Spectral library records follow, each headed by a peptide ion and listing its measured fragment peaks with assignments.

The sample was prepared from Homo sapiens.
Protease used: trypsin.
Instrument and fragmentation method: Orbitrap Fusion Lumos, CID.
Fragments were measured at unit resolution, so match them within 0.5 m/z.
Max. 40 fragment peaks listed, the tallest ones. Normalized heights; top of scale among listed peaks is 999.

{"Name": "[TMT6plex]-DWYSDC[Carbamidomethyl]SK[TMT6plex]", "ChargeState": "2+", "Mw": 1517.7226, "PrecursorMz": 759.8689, "peakList": [[230.2, 66], [273.2, 52], [345.2, 307, "b1"], [376.3, 104, "y1"], [463.3, 82, "y2"], [503.3, 99, "a2"], [531.3, 220, "b2"], [559.2, 47], [622.7, 40], [623.4, 957, "y3"], [666.4, 75, "a3"], [681.1, 60], [694.4, 257, "b3"], [696.0, 42], [714.4, 62], [720.5, 38, "y4-H2O"], [727.0, 45], [728.0, 275], [729.8, 88], [738.5, 171, "y4"], [742.0, 43], [744.9, 53], [751.0, 231, "parent-H2O^2"], [781.5, 60, "b4"], [825.5, 371, "y5"], [896.5, 999, "b5"], [897.5, 44, "b5 iso1"], [988.6, 336, "y6"], [1056.6, 56, "b6"], [1143.5, 61, "b7"], [1161.6, 115], [1174.6, 492, "y7"], [1175.6, 40, "y7 iso1"], [1289.7, 149], [1343.7, 50], [1360.7, 354], [1361.7, 350], [1362.7, 126], [1363.7, 251], [1364.7, 218]]}
Reliability: 0.99